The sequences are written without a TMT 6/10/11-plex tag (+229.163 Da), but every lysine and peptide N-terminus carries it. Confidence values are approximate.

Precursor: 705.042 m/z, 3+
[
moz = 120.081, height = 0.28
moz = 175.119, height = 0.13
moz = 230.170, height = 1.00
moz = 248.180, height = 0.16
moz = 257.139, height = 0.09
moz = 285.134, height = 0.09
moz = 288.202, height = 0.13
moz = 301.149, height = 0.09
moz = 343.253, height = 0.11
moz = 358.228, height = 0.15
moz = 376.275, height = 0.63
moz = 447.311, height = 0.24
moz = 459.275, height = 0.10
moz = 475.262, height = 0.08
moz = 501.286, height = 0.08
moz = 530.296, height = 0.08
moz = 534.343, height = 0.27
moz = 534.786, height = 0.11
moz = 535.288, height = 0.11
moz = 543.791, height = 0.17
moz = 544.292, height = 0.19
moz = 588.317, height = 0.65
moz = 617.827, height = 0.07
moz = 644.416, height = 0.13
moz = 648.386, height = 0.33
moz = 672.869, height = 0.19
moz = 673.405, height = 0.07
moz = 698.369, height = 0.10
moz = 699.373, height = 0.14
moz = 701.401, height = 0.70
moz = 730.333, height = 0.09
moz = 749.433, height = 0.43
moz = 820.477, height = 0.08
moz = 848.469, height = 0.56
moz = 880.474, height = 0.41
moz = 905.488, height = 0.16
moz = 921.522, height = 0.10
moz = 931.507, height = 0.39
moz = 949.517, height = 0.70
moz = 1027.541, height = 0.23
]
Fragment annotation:
376.275 y1
447.311 y2
534.343 y3
648.386 y4
749.433 y5
880.474 y6
1027.541 y7
358.228 b1
459.275 b2
588.317 b3
701.401 b4
848.469 b5
949.517 b6
543.791 b7 2+
931.507 b6-H2O
534.786 b7-H2O 2+
673.405 a4
820.477 a5
921.522 a6
699.373 parent-NH3 3+
257.139 int. HF-CO
285.134 int. HF
120.081 immonium F
230.170 tag ion
535.288 b7-H2O 2+ isotope
544.292 b7 2+ isotope
Peptide candidates:
#1 QTEIFTHFMTNSAK | 99%
Formula: C89[13C]8H151N21[15N]2O27S
Monoisotopic mass: 2112.1080 Da
Share of listed intensity explained: 84%
Backbone bonds with an ion: 13 of 13
Taxon: Drosophila melanogaster
Neutral mass: 2112.104 Da

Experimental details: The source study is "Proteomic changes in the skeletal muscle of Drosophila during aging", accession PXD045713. Species: Drosophila melanogaster. Sample details: run type: fraction series; strain: w1118; material: thorax (skeletal muscle), male; mixed conditions: age 1 week and 8 weeks; fraction: 5. The protease used was trypsin. Spectra from Orbitrap Fusion, fragmentation method HCD.